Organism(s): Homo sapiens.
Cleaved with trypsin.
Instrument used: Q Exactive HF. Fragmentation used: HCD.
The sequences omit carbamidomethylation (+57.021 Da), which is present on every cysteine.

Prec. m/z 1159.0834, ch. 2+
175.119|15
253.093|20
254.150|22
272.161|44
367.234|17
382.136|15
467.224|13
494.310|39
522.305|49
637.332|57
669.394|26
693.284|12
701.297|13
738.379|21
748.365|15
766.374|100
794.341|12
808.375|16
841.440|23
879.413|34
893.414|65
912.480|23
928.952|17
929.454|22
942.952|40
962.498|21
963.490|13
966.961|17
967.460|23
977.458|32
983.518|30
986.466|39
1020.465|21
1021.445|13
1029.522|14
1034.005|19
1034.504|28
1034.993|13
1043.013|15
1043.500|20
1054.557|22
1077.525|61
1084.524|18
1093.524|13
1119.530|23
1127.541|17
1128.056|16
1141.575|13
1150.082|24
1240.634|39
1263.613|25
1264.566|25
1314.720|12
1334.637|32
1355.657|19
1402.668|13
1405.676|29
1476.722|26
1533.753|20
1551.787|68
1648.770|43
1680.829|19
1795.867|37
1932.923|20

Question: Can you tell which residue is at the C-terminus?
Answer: The residue is leucine or isoleucine (L/I).

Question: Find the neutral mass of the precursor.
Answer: It is 2316.152 Da, since (m/z − 1.00728) × 2 gives that value.

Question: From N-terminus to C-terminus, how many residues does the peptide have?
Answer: Peptide length = 22 residues.

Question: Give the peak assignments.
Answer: 253.093 internal-HD, 254.150 b_3-H2O, 272.161 b_3, 367.234 b_4-H2O, 382.136 internal-HDE, 467.224 internal-TLHD, 494.310 a_5, 522.305 b_5, 637.332 b_6, 669.394 y_6, 738.379 a_7, 748.365 b_7-H2O, 766.374 b_7, 841.440 y_8, 893.414 b_17 2+, 912.480 y_9, 942.952 b_18 2+, 962.498 b_9, 966.961 y_18 2+, 967.460 y_18 2+ isotope, 977.458 b_19-H2O 2+, 983.518 y_10, 986.466 b_19 2+, 1034.005 b_20-H2O 2+, 1034.504 b_20-H2O 2+ isotope, 1043.013 b_20 2+, 1054.557 y_11, 1077.525 b_10, 1084.524 b_21-H2O 2+, 1093.524 b_21 2+, 1150.082 prec-H2O 2+, 1240.634 y_12, 1263.613 b_11, 1334.637 b_12, 1355.657 y_13, 1405.676 b_13, 1476.722 b_14, 1533.753 b_15, 1551.787 y_15, 1648.770 b_16, 1680.829 y_16, 1795.867 y_17, 1932.923 y_18

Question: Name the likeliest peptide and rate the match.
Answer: GITLHDEPVDWAAAGDHVSLTL
Chance of being right: 0.99
Also possible: none

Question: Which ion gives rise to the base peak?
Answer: m/z 766.374 is assigned as b_7, that is, the first 7 residues (GITLHDE), charge 1+.

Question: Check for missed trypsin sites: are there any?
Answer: No site was missed.